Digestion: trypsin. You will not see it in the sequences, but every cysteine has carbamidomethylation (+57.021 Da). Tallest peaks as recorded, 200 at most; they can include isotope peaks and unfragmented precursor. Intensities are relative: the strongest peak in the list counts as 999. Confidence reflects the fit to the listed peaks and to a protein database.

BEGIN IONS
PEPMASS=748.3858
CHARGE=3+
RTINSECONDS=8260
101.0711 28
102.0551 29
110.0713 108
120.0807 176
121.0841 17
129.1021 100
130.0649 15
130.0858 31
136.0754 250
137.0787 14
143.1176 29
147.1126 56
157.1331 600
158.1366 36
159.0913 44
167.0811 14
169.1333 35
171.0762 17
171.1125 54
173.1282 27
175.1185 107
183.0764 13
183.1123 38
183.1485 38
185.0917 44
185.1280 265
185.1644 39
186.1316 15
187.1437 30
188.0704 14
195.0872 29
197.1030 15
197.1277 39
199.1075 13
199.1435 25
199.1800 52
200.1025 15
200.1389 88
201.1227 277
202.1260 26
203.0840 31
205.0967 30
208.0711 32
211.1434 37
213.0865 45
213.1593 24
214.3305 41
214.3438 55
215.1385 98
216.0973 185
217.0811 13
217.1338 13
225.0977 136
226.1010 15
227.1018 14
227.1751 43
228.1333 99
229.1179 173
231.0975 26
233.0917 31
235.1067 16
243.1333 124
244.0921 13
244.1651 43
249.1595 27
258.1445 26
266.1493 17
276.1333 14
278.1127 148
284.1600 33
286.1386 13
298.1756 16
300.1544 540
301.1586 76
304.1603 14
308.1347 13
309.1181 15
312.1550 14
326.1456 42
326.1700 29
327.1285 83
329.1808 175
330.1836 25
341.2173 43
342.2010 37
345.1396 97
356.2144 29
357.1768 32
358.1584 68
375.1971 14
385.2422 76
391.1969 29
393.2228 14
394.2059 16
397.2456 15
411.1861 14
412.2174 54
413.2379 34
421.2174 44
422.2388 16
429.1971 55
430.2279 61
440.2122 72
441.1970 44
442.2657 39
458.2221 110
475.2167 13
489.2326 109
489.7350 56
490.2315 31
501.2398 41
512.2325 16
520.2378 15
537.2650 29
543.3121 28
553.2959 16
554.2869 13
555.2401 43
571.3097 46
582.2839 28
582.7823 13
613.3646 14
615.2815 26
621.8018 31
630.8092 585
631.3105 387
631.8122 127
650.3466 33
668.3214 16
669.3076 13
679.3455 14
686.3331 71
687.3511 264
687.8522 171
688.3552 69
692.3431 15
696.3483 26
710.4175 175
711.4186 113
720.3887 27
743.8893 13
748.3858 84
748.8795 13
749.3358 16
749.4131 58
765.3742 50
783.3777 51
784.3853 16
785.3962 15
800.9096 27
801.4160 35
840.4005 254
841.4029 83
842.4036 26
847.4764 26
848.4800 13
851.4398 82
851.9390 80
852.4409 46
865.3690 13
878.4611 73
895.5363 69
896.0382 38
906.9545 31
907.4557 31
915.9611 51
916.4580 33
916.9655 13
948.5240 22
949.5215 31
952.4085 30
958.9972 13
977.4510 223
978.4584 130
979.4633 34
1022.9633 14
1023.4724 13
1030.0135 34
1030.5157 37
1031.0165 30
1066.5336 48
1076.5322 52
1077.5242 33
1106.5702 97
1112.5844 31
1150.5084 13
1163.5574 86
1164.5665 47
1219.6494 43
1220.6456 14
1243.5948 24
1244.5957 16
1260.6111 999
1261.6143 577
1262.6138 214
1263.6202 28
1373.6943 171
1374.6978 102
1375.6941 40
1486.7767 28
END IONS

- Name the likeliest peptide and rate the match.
  AIDIETNILPSVHGSCLFTR
Certainty: very high

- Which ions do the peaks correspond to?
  [(102.0551, "immonium E"), (110.0713, "immonium H"), (120.0807, "immonium F"), (121.0841, "immonium F iso1"), (157.1331, "a2"), (158.1366, "a2 iso1"), (167.0811, "int PS-H2O"), (175.1185, "y1"), (183.1485, "int LP-CO"), (185.0917, "int PS"), (185.1280, "b2"), (186.1316, "b2 iso1"), (195.0872, "int HG"), (199.1800, "int IL-CO"), (200.1389, "int NI-CO"), (201.1227, "int ID-CO"), (202.1260, "int ID-CO iso1"), (211.1434, "int LP"), (213.0865, "int ET-H2O"), (215.1385, "int IE-CO"), (216.0973, "int TN"), (227.1751, "int IL"), (228.1333, "int NI"), (229.1179, "int ID"), (231.0975, "int ET"), (243.1333, "int IE"), (266.1493, "int PSV-H2O"), (284.1600, "int PSV"), (298.1756, "int LPS"), (300.1544, "b3"), (301.1586, "b3 iso1"), (327.1285, "int ETN-H2O"), (329.1808, "int TNI"), (330.1836, "int TNI iso1"), (341.2173, "int NIL"), (342.2010, "int IDI"), (345.1396, "int ETN"), (358.1584, "int DIE"), (385.2422, "a4"), (397.2456, "int LPSV"), (413.2379, "b4"), (421.2174, "int PSVH"), (442.2657, "int TNIL"), (458.2221, "int IETN"), (489.2326, "y8 2+"), (489.7350, "y8 2+ iso1"), (582.2839, "y10 2+"), (582.7823, "y10 2+ iso1"), (621.8018, "y11-H2O 2+"), (630.8092, "y11 2+"), (631.3105, "y11 2+ iso1"), (631.8122, "y11 2+ iso2"), (687.3511, "y12 2+"), (687.8522, "y12 2+ iso1"), (688.3552, "y12 2+ iso2"), (696.3483, "y5"), (743.8893, "y13 2+"), (748.3858, "precursor 3+"), (765.3742, "y6-H2O"), (783.3777, "y6"), (784.3853, "y6 iso1"), (800.9096, "y14 2+"), (801.4160, "y14 2+ iso1"), (840.4005, "y7"), (841.4029, "y7 iso1"), (842.4036, "y7 iso2"), (851.4398, "y15 2+"), (851.9390, "y15 2+ iso1"), (852.4409, "y15 2+ iso2"), (906.9545, "y16-H2O 2+"), (907.4557, "y16-H2O 2+ iso1"), (915.9611, "y16 2+"), (916.4580, "y16 2+ iso1"), (916.9655, "y16 2+ iso2"), (977.4510, "y8"), (978.4584, "y8 iso1"), (979.4633, "y8 iso2"), (1030.0135, "y18 2+"), (1030.5157, "y18 2+ iso1"), (1031.0165, "y18 2+ iso2"), (1076.5322, "y9"), (1163.5574, "y10"), (1164.5665, "y10 iso1"), (1243.5948, "y11-NH3"), (1244.5957, "y11-NH3 iso1"), (1260.6111, "y11"), (1261.6143, "y11 iso1"), (1262.6138, "y11 iso2"), (1263.6202, "y11 iso3"), (1373.6943, "y12"), (1374.6978, "y12 iso1"), (1375.6941, "y12 iso2"), (1486.7767, "y13")]